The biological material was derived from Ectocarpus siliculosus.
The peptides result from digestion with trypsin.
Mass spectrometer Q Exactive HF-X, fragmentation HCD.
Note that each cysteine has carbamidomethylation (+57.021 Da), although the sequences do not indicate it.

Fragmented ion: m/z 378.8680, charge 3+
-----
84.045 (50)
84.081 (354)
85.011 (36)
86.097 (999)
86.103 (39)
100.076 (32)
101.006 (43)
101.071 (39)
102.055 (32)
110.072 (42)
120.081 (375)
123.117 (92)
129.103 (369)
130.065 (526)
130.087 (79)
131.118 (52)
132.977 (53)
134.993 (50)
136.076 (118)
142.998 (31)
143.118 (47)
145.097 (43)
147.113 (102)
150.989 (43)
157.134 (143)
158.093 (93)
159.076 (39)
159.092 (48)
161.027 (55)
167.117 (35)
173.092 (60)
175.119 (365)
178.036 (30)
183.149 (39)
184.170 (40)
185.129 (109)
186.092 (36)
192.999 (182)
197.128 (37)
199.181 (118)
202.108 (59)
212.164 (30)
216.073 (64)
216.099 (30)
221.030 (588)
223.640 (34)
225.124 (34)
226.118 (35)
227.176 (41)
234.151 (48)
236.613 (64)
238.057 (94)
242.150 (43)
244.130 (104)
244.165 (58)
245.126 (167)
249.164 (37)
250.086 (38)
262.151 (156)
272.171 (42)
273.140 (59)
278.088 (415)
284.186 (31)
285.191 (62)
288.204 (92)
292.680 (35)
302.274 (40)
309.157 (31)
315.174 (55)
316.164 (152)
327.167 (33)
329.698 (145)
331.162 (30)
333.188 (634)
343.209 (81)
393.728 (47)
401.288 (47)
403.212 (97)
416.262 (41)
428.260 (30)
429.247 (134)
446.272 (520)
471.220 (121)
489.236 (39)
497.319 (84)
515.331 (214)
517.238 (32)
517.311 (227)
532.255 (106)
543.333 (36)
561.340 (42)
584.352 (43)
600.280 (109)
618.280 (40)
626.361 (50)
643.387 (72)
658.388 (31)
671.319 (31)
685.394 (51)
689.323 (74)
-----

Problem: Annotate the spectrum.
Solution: immonium K-NH3 84.081 | immonium L/I 86.097 | y1-NH3 158.093 | immonium W 159.092 | y1 175.119 | y4^2 223.640 | b2-H2O 226.118 | b2 244.130 | y2-NH3 245.126 | y2 262.151 | y3-H2O 315.174 | y3-NH3 316.164 | b3 331.162 | y3 333.188 | y4-H2O 428.260 | y4-NH3 429.247 | y4 446.272 | b4 517.238 | y5 517.311 | b5-H2O 600.280 | b6-H2O 671.319 | b6 689.323

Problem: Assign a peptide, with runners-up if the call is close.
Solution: {"KDSWTALASR": "99%"}

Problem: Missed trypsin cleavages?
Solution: Total missed: 1 (after K1).